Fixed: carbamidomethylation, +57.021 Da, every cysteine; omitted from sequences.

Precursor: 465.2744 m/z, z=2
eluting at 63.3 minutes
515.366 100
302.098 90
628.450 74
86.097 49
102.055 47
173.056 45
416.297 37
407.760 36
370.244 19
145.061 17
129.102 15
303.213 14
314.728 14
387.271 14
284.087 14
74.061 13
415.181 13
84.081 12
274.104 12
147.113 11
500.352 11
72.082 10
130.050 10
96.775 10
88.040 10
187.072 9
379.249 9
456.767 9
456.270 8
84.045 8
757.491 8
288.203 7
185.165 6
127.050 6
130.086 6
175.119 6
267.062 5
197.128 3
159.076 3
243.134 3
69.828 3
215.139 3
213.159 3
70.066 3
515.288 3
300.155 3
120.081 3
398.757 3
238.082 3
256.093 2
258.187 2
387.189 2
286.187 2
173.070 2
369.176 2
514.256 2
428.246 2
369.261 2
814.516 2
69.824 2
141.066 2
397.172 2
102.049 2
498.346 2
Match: DGEIVIRK
Conf.: 75%
Other candidates: something unlisted (confidence 25%)
Measured neutral mass: 928.534 Da
Assigned peaks: 515.366 y4, 302.098 b3, 628.450 y5, 86.097 Imm-L/I, 102.055 Imm-E, 173.056 b2, 416.297 y3, 407.760 y7^2, 370.244 y6-H2O^2, 145.061 a2, 129.102 y1-H2O, 303.213 y2, 314.728 y5^2, 284.087 b3-H2O, 415.181 b4, 84.081 Imm-K-NH3, 274.104 a3, 147.113 y1, 72.082 Imm-V, 88.040 a1, 187.072 int GE, 379.249 y6^2, 456.767 prec-H2O^2 M+1, 456.270 prec-H2O^2, 84.045 Imm-E-H2O, 757.491 y6, 185.165 int IV-CO, 130.086 y1-NH3, 159.076 int GE-CO, 243.134 int EI, 215.139 int EI-CO, 213.159 int IV, 300.155 int GEI, 398.757 y7-H2O^2, 258.187 y4^2, 387.189 a4, 286.187 y2-NH3, 369.261 int VIR, 814.516 y7, 397.172 b4-H2O

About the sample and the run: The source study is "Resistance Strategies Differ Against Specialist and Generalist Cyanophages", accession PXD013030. Sample details: organism: Synechococcus; treatment: cyanophage infection. The protein sample was treated with trypsin for digestion. MS/MS on Q Exactive, fragmentation by HCD.